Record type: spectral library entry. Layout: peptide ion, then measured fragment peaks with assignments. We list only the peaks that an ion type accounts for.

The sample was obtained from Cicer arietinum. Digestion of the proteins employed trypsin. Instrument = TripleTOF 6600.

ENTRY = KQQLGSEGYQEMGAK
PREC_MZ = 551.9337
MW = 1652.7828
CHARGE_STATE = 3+
102.055 [22](imm E) 129.067 [11](internal GA) 130.084 [11](y(1)-NH3) 136.076 [78](imm Y) 147.113 [17](y(1)) 187.071 [11](internal EG)
239.150 [22](b(2)-H2O) 275.168 [44](y(3)) 323.152 [11](y(6)-H2O++) 367.214 [17](b(3)-H2O) 385.215 [20](b(3)) 406.208 [61](y(4))
498.302 [39](b(4)) 517.246 [17](y(5)-H2O) 518.234 [11](y(5)-NH3) 535.263 [55](y(5)) 555.325 [17](b(5)) 624.336 [47](b(6)-H2O)
642.365 [22](b(6)) 645.306 [28](y(6)-H2O) 646.279 [45](y(6)-NH3) 663.310 [91](y(6)) 771.402 [16](b(7)) 826.370 [50](y(7))
827.392 [72](precursor++) 828.418 [100](b(8)) 883.398 [78](y(8)) 991.488 [11](b(9)) 1012.440 [17](y(9))
Estimated probability: 0.99